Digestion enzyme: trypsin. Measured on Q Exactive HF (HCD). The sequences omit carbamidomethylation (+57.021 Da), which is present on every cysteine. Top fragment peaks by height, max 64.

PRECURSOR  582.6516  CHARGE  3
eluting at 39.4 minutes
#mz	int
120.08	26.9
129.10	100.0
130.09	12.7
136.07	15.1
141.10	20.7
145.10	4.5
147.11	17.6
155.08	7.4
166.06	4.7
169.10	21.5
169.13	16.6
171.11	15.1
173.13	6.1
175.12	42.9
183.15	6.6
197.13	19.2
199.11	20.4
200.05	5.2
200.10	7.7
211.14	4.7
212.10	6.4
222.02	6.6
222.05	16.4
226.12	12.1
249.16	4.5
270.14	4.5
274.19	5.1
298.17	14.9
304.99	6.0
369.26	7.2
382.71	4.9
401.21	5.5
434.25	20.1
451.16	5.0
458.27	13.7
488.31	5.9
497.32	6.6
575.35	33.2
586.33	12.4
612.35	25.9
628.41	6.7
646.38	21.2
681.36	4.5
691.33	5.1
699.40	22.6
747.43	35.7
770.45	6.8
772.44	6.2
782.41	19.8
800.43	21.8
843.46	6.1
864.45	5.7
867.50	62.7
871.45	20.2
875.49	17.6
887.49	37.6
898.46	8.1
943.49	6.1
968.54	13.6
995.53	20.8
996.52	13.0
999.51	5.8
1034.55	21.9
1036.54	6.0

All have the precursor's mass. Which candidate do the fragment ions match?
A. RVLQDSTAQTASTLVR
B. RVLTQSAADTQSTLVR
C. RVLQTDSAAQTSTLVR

A; RVLQDSTAQTASTLVR.

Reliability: 99%
Matched peaks: y(1) at 175.12, y(2) at 274.19, y(4) at 488.31, y(5) at 575.35, y(6) at 646.38, y(7) at 747.43, y(8) at 875.49, b(3) at 369.26, b(4) at 497.32, b(4)(2+) at 249.16, b(5) at 612.35, b(7) at 800.43, b(8) at 871.45, b(9) at 999.51, b(2)-17(2+) at 120.08, b(6)-18 at 681.36, b(7)-18 at 782.41, a(8) at 843.46